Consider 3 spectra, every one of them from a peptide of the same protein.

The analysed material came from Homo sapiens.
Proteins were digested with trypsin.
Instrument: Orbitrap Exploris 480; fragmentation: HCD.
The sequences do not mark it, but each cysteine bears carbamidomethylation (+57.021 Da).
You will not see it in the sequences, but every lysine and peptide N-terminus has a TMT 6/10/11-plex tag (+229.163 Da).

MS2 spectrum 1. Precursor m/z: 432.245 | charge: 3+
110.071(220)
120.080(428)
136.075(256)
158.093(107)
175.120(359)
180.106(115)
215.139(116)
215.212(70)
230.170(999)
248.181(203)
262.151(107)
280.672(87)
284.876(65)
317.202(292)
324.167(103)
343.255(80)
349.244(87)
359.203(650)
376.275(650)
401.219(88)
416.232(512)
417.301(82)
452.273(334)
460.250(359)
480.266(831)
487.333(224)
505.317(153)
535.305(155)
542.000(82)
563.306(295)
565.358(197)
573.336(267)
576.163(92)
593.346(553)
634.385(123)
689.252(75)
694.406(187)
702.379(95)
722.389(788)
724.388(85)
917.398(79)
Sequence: SYLEITPSR
How sure: firm
Ion assignments: y1 175.120 | y2 262.151 | y3 359.203 | y3 2+ 180.106 | y4 460.250 | y5 573.336 | y6 702.379 | b1 317.202 | b2 480.266 | b3 593.346 | b4 722.389 | y1-NH3 158.093 | a2 452.273 | a3 565.358 | internal-IT 215.139 | Imm-Y 136.075 | intact tag 230.170

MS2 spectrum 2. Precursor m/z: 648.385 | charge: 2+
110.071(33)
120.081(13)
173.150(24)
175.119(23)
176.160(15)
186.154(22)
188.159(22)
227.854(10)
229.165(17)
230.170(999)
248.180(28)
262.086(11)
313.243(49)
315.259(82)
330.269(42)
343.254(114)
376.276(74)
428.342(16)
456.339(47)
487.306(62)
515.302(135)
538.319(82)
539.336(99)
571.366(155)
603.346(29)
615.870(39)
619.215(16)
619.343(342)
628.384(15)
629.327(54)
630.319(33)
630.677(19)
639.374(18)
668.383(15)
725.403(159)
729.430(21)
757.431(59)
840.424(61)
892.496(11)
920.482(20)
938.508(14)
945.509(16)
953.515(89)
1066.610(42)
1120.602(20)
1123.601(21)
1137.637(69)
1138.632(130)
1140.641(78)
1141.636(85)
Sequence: LIDGEYK
How sure: firm
Ion assignments: y1 376.276 | y2 539.336 | y3 668.383 | y4 725.403 | y5 840.424 | y6 953.515 | b1 343.254 | b2 456.339 | b3 571.366 | b4 628.384 | b5 757.431 | a1 315.259 | a2 428.342 | a5 729.430 | p-H2O 2+ 639.374 | intact tag 230.170

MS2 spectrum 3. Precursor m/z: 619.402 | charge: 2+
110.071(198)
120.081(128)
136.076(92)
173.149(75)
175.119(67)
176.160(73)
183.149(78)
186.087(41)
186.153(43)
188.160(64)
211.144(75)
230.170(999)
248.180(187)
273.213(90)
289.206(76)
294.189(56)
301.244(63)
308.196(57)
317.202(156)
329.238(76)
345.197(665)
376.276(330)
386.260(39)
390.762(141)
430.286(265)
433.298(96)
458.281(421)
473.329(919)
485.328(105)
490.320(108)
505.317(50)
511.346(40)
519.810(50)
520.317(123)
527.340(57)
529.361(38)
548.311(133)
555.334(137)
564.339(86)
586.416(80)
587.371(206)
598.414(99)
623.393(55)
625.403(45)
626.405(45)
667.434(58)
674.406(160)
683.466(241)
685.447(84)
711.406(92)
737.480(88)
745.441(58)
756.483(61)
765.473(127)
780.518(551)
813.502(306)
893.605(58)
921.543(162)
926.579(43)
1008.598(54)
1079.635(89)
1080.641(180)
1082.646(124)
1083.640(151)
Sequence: DLPPLPK
How sure: firm
Ion assignments: y1 376.276 | y2 473.329 | y3 586.416 | y4 683.466 | y5 780.518 | y5 2+ 390.762 | y6 893.605 | b1 345.197 | b2 458.281 | b3 555.334 | b5 765.473 | a1 317.202 | a2 430.286 | a3 527.340 | a5 737.480 | internal-LP-CO 183.149 | internal-LP 211.144 | internal-LPP 308.196 | intact tag 230.170

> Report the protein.
Inter-alpha-trypsin inhibitor heavy chain H5 (ITIH5, Q86UX2).

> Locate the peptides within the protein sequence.
DLPPLPK (288-294), SYLEITPSR (754-762), LIDGEYK (914-920).

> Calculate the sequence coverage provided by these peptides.
The peptides cover 23 of the 942 residues, i.e. 2%.